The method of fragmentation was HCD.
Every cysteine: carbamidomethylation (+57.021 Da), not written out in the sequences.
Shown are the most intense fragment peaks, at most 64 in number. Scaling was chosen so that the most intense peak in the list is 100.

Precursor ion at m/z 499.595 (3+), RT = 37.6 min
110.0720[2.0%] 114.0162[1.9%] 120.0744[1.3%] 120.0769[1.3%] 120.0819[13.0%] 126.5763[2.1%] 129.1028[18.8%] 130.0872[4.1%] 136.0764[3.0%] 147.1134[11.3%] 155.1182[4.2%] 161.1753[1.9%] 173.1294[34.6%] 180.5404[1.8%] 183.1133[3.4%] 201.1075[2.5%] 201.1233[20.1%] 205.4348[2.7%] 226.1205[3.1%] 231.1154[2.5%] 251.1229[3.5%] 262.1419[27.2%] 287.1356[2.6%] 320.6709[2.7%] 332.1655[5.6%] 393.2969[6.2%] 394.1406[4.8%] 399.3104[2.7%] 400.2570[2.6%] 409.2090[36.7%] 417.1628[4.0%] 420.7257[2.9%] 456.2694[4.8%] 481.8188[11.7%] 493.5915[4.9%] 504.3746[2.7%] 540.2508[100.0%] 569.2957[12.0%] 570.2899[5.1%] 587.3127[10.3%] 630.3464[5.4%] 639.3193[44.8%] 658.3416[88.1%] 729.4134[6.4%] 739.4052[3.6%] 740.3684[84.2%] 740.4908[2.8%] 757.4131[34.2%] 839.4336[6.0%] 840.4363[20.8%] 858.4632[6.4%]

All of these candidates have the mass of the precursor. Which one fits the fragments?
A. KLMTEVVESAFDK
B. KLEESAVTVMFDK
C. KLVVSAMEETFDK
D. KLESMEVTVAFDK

B.

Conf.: confident, 99%
Peak identities:
y1 147.1134
y2 262.1419
y3 409.2090
y4 540.2508
y5 639.3193
y6 740.3684
y7 839.4336
b5 587.3127
b6 658.3416
b7 757.4131
b8 858.4632
y1-H2O 129.1028
y1-NH3 130.0872
b5-H2O 569.2957
b6-H2O^2 320.6709
b7-H2O 739.4052
b8-H2O^2 420.7257
a6 630.3464
a7 729.4134
parent-H2O^3 493.5915
internal VT-CO 173.1294
internal VT-H2O 183.1133
internal VT 201.1233
internal VM 231.1154
internal TVM 332.1655
internal EESA 417.1628
Imm-F 120.0819